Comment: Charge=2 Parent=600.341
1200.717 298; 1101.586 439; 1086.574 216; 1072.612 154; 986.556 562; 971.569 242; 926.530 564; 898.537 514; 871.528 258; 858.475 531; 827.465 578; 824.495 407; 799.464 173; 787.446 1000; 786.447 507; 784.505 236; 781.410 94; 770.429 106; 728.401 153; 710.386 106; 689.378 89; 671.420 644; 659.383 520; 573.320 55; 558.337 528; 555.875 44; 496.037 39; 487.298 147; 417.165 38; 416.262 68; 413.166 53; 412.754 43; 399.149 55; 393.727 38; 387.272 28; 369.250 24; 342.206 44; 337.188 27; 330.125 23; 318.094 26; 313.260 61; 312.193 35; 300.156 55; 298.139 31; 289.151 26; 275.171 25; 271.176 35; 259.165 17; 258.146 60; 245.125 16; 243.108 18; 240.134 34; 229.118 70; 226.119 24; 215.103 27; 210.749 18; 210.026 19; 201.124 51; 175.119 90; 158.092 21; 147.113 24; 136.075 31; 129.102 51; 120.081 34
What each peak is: {"787.45": "y_7", "858.48": "y_8", "659.38": "y_6", "971.57": "y_9", "1086.57": "y_10", "770.43": "y_7-NH3", "175.12": "y_1", "229.12": "b_2", "300.16": "int DLA", "201.12": "a_2", "342.21": "b_3", "158.09": "y_1-NH3", "245.13": "y_2-NH3"}
Suggested sequence: IDLAQGLNISR
Certainty: high
Lower-ranked matches: none in contention
Theoretical neutral mass: 1198.6670 Da | Share of listed intensity explained: 28% | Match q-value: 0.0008 | Source protein: NADP-dependent oxidoreductase domain-containing protein (CHLRE_16g684750v5, A0A2K3CUT8)
Likely also present: VDDSLLAAGLAR (2+), giving b_2 215.10, y_4 416.26, y_5 487.30, y_6 558.34, y_7 671.42, y_8 784.51, y_10 986.56, y_11 1101.59

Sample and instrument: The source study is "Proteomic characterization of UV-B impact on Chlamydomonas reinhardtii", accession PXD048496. Sample species: Chlamydomonas reinhardtii. Sample details: material: cells, membrane-enriched pellet; treatment: UV-B; time: 16 h; medium: High Salt Medium. Digestion: trypsin. Source instrument: Q Exactive HF.